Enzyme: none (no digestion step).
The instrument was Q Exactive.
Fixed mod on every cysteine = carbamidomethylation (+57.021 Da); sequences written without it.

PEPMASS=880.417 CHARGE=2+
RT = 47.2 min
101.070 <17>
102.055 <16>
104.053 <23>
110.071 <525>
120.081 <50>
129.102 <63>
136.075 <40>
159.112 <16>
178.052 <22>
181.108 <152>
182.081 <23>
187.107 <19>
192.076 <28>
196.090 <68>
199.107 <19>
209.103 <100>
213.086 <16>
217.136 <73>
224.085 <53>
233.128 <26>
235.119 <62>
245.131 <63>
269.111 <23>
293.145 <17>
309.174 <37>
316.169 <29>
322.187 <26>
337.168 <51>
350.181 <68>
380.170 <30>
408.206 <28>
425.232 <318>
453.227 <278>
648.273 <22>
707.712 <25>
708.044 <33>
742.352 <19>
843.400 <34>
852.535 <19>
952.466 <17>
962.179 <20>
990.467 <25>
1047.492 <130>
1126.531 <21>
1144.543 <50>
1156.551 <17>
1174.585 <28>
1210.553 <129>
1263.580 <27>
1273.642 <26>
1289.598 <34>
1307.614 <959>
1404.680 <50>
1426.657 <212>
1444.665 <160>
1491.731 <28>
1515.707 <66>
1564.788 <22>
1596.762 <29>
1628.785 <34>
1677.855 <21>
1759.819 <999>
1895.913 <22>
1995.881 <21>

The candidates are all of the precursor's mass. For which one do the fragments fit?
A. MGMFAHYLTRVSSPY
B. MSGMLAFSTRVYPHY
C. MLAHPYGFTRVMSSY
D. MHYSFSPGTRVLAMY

The answer is MLAHPYGFTRVMSSY, option C.

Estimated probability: 0.99
Labelled peaks: 104.05 (immonium M) | 110.07 (immonium H) | 120.08 (immonium F) | 136.08 (immonium Y) | 181.11 (internal-AH-CO) | 182.08 (y1+) | 209.10 (internal-AH) | 217.14 (a2+) | 235.12 (internal-HP) | 245.13 (b2+) | 269.11 (y2+) | 316.17 (b3+) | 322.19 (internal-LAH) | 425.23 (a4+) | 453.23 (b4+) | 742.35 (y6+) | 843.40 (y7+) | 990.47 (y8+) | 1047.49 (y9+) | 1174.59 (b10+) | 1210.55 (y10+) | 1273.64 (b11+) | 1289.60 (y11-H2O+) | 1307.61 (y11+) | 1404.68 (b12+) | 1426.66 (y12-H2O+) | 1444.67 (y12+) | 1491.73 (b13+) | 1515.71 (y13+) | 1628.79 (y14+) | 1759.82 (prec+)